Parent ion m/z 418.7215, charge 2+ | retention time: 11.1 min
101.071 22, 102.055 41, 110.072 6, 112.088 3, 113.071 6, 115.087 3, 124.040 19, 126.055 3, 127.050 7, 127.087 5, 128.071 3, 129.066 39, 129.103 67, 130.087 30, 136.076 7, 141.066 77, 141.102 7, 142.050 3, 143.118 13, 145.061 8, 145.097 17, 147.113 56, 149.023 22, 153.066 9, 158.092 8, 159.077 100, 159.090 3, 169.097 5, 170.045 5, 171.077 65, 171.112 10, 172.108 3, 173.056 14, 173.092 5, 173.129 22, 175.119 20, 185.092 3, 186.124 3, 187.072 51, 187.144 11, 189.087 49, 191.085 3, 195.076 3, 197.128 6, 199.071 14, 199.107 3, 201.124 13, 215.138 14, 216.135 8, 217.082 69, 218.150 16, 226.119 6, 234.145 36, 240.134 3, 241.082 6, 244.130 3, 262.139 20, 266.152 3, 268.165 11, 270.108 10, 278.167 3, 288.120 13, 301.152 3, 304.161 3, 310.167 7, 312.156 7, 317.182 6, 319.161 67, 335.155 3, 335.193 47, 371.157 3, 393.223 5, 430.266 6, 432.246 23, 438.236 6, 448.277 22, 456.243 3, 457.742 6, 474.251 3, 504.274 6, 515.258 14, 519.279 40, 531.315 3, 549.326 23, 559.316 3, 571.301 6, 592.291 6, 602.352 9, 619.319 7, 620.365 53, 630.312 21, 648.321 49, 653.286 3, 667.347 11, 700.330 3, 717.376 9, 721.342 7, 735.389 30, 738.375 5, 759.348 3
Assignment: TDATLTSK
Estimated confidence: 99%
Calculated monoisotopic mass: 835.4287 Da
Precursor error: -0.3 ppm
Explained intensity: 34%
Backbone bonds with an ion: 7 of 7
From protein: carbonic anhydrase (D9Q98_010108, A0A9D4TNJ7)
Protein positions: 91-98
Residues the ladder does not order: none
Peak identities: {"y1 +K": 147.11, "y2 +S": 234.15, "y3 +T": 335.19, "y4 +L": 448.28, "y5 +T": 549.33, "y6 +A": 620.37, "y7 +D": 735.39, "b2 +TD": 217.08, "b3 +A": 288.12, "y1-H2O": 129.10, "y1-NH3": 130.09, "y2-H2O": 216.14, "y3-H2O": 317.18, "y4-H2O": 430.27, "y5-H2O": 531.32, "y6-H2O": 602.35, "y7-H2O": 717.38, "b2-H2O": 199.07, "b3-H2O": 270.11, "b4-H2O": 371.16, "a2": 189.09}

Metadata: The origin of the sample is Chlorella vulgaris. Experimental condition: material: whole cells; treatment: spark discharge; extract: pellet; time: directly processed. Protease for the digest: trypsin. Fragmentation by HCD; spectra measured on Q Exactive.